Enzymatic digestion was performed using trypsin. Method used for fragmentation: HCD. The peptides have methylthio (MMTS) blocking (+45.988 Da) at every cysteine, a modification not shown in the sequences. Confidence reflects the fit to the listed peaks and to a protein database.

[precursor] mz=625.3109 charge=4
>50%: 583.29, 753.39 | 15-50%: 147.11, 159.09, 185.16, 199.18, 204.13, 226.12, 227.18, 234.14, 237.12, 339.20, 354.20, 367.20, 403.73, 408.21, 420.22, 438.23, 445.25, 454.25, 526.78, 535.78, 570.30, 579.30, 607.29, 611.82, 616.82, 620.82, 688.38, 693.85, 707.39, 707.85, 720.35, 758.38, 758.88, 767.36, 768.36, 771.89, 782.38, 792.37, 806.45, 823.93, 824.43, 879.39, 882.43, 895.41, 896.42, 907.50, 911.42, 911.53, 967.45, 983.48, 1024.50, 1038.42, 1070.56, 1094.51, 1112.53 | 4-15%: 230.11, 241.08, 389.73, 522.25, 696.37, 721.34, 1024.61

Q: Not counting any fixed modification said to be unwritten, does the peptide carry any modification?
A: No.

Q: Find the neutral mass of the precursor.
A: In daltons, 2497.214, from (m/z − 1.00728) × 4.

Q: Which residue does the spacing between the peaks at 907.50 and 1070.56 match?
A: The two peaks differ by 163.06; this matches tyrosine (Y), residue mass 163.06.

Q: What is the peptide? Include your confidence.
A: KAQHELVTYSTQETEGIYWSK
Est. probability: 99%

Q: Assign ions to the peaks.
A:
147.11	y1
234.14	y2
420.22	y3
583.29	y4
696.37	y5
753.39	y6
882.43	y7
983.48	y8
1112.53	y9
896.42	y15++
707.39	b6
354.20	b6++
806.45	b7
403.73	b7++
907.50	b8
454.25	b8++
1070.56	b9
535.78	b9++
579.30	b10++
693.85	b12++
758.38	b13++
1094.51	y9-H2O
445.25	b8-H2O++
526.78	b9-H2O++
570.30	b10-H2O++
230.11	int. TQ
159.09	W immonium
758.88	b13++ isotope

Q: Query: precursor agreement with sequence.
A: Expected m/z 625.3104; deviation +0.8 ppm.

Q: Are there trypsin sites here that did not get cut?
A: n = 1; after K1.

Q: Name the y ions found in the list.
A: y1, y2, y3, y4, y5, y6, y7, y8, y9 and y15.